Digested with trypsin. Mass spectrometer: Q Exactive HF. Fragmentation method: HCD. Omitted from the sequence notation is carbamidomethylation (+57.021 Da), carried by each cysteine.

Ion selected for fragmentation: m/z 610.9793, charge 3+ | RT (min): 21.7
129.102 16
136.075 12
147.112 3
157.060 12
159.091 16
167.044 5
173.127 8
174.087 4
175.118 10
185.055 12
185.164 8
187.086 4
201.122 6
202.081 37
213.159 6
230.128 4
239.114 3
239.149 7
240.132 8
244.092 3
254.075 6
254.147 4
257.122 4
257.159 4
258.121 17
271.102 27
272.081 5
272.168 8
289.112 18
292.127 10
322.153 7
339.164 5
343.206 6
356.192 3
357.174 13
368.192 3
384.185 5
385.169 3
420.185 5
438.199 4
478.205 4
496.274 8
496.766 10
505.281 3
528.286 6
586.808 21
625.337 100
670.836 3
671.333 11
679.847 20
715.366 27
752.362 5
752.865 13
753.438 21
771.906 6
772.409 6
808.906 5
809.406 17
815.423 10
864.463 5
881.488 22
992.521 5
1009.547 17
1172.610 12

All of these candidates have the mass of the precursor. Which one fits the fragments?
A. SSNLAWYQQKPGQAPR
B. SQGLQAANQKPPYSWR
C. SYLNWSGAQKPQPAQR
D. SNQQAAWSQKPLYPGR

A, namely SSNLAWYQQKPGQAPR. Per candidate, the matched b and y ions number 15 for A, 1 for B, 1 for C and 3 for D.

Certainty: 85%
Not ruled out: SNSLAWYQQKPGQAPR [15%]
Annotated peaks (top candidate): y1 at 175.118 | y2 at 272.168 | y3 at 343.206 | y5 at 528.286 | y6 at 625.337 | y7 at 753.438 | y8 at 881.488 | y9 at 1009.547 | y9++ at 505.281 | y10 at 1172.610 | y10++ at 586.808 | y11++ at 679.847 | y12++ at 715.366 | y13++ at 771.906 | b3 at 289.112 | y8-NH3 at 864.463 | y9-NH3 at 992.521 | y9-NH3++ at 496.766 | y11-NH3++ at 671.333 | b2-H2O at 157.060 | b3-H2O at 271.102 | b4-H2O at 384.185 | b4-NH3 at 385.169 | internal SN-CO at 174.087 | internal SN at 202.081 | internal AW-CO at 230.128 | internal QQ at 257.122 | internal QK at 257.159 | internal AW at 258.121 | internal YQ at 292.127 | internal YQQ at 420.185 | internal WYQ at 478.205 | immonium Y at 136.075 | immonium W at 159.091 | y13++ isotope at 772.409